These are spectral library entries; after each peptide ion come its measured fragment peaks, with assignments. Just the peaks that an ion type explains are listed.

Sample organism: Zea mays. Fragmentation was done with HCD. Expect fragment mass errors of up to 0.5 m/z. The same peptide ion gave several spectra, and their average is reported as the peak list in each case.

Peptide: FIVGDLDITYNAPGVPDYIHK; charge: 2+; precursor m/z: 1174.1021
136.05; 14 [immonium Y] / 233.23; 41 [a2] / 261.17; 44 [b2] / 266.26; 15 [y2-H2O] / 284.24; 44 [y2] / 514.38; 23 [b5-H2O] /
532.38; 17 [b5] / 560.35; 23 [y4] / 645.49; 14 [b6] / 742.34; 27 [b7-H2O] / 754.50; 15 [y6-H2O] / 760.57; 20 [b7] /
772.47; 99 [y6] / 773.52; 41 [y6 13C] / 1025.63; 100 [y9] / 1026.69; 52 [y9 13C] / 1096.70; 25 [y10] / 1097.57; 16 [y10 13C] /
1210.65; 24 [y11] / 1211.66; 16 [y11 13C] / 1373.80; 19 [y12] / 1374.73; 18 [y12 13C] / 1474.86; 39 [y13] / 1475.81; 32 [y13 13C]
Est. probability: 99%

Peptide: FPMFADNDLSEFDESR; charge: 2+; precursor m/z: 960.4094
175.16; 35 [y1] / 217.20; 54 [a2] / 245.18; 78 [b2] / 262.19; 46 [y2] / 358.29; 40 [b3-H2O] / 376.26; 68 [b3] /
391.26; 47 [y3] / 495.28; 25 [a4] / 566.39; 25 [a5] / 653.43; 46 [y5] / 782.43; 39 [y6] / 869.43; 70 [y7] /
870.48; 38 [y7 13C] / 887.20; 54 [y15 2+] / 982.57; 71 [y8] / 983.57; 51 [y8 13C] / 1097.58; 41 [y9] / 1098.56; 29 [y9 13C] /
1211.61; 69 [y10] / 1212.58; 52 [y10 13C] / 1326.67; 84 [y11] / 1327.65; 37 [y11 13C] / 1397.69; 100 [y12] / 1398.70; 62 [y12 13C] /
1544.74; 83 [y13] / 1545.76; 55 [y13 13C] / 1675.84; 40 [y14] / 1676.78; 34 [y14 13C]
Est. probability: 99%

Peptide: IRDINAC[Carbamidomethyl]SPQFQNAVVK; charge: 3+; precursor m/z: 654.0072
147.08; 53 [y1] / 246.25; 38 [y2] / 515.75; 51 [y9 2+] / 530.47; 57 [y5] / 612.45; 55 [b5] / 683.50; 81 [b6] /
805.55; 100 [y7] / 806.59; 48 [y7 13C] / 843.53; 38 [b7] / 930.61; 80 [b8] / 931.55; 47 [b8 13C] / 1030.70; 95 [y9] /
1031.62; 56 [y9 13C]
Est. probability: 99%